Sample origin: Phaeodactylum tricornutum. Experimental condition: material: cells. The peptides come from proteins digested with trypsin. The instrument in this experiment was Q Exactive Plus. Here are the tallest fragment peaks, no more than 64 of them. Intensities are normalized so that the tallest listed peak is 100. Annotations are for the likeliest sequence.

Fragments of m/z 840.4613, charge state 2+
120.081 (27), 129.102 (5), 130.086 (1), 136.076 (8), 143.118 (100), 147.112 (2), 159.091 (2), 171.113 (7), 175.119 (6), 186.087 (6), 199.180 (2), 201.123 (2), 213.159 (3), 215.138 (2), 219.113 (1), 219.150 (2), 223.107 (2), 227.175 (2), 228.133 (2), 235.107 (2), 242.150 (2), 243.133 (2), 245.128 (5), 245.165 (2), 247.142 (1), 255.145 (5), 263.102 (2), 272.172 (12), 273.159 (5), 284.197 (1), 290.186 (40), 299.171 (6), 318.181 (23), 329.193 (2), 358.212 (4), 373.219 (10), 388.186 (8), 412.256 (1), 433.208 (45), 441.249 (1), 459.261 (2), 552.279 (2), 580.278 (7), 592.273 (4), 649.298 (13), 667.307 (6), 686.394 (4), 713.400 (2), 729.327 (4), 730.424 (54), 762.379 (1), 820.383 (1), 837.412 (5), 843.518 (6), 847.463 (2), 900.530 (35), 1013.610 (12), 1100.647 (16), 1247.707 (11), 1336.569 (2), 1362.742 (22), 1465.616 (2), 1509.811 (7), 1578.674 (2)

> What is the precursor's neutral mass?
Mass (neutral) 1678.908 Da, computed as (m/z − 1.00728) × 2.

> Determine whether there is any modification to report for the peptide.
Affirmative: carbamidomethylation on the N-terminus.

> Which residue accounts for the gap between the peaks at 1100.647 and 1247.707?
It works out to 147.060, which fits phenylalanine (F) (residue mass 147.068).

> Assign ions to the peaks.
immonium F (120.081), a(1) (143.118), b(1) (171.113), y(1) (175.119), int. SL (201.123), int. IT (215.138), int. FS (235.107), int. PF (245.128), y(2)-NH3 (255.145), int. FD (263.102), y(2) (272.172), int. LGI (284.197), a(2) (290.186), b(2) (318.181), int. IPF (358.212), y(3) (373.219), b(3) (433.208), int. PFIT (459.261), a(4) (552.279), b(4) (580.278), b(5)-H2O (649.298), b(5) (667.307), y(6)-NH3 (713.400), y(6) (730.424), b(6)-H2O (762.379), b(7) (837.412), y(8) (900.530), y(9) (1013.610), y(10) (1100.647), y(11) (1247.707), y(12) (1362.742), y(13) (1509.811)

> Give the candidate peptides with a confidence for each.
[+57.0215]-IFDFSLGIPFITPR - strong, 90%